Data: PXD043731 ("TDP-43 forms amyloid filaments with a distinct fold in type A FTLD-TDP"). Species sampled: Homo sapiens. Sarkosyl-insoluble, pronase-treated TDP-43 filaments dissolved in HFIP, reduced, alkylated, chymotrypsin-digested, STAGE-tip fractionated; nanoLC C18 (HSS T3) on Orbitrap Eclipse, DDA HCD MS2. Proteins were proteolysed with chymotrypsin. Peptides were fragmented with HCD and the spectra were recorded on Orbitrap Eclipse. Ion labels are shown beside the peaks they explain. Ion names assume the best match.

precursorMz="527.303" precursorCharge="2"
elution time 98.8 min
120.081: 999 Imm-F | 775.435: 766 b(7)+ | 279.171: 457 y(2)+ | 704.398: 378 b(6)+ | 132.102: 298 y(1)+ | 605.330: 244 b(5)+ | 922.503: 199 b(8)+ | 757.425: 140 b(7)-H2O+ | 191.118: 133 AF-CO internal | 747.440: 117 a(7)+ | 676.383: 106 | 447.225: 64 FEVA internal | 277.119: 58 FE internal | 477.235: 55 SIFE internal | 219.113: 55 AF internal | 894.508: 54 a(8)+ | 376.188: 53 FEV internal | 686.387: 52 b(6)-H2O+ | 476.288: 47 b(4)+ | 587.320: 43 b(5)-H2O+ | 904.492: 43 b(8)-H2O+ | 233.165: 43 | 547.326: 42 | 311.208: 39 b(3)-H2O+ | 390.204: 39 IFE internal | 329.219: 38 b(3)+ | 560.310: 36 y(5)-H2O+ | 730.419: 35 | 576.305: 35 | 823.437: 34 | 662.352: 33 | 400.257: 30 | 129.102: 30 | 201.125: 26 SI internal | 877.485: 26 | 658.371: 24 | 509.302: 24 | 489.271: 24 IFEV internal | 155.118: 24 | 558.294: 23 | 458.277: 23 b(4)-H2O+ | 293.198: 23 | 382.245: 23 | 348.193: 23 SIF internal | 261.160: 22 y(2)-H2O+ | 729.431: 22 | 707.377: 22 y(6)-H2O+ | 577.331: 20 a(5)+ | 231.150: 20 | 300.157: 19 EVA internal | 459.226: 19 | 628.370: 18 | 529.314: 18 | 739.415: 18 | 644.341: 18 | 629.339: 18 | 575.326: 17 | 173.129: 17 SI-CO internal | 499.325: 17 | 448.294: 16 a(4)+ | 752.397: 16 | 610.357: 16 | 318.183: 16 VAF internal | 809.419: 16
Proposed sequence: KSIFEVAFL (confidence 99%)
Chemical formula: C52H80N10O13
Calculated monoisotopic mass: 1052.5906 Da
Matched intensity: 86%
Cleavages seen: 6 of 8
Protein match: Gap junction alpha-1 protein (GJA1, P17302)
Position in protein: 162-170
Measured neutral mass: 1052.591 Da